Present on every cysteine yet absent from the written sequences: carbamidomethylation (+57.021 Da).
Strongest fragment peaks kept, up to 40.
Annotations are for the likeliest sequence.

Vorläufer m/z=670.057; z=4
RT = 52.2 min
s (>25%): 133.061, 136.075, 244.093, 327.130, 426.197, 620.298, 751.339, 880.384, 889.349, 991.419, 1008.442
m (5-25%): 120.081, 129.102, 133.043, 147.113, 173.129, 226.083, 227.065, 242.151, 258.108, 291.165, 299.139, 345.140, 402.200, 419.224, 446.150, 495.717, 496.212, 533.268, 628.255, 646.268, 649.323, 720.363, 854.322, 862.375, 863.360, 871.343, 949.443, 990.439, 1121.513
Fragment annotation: 147.113: y1 +K; 949.443: y9; 620.298: b10^2+; 129.102: y1-H2O; 120.081: Imm-F; 136.075: Imm-Y
Best candidate: TM[Oxidation]NTRTEEIFYYYDTNTGKEGK
Match confidence: low, 60%
Neutral mass: 2676.199 Da

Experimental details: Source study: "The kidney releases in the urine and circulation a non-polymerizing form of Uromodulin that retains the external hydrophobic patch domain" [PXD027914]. This sample is of Homo sapiens origin. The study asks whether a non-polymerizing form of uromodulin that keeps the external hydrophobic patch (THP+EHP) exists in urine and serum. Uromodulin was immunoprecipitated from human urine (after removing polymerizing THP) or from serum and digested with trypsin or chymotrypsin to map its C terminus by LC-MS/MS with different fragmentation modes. Sample details: material: urine; method: Orbitrap Exploris 480, FAIMS 3 compensation voltages, 180 min gradient. Digestion was done with trypsin. MS/MS fragmentation: HCD.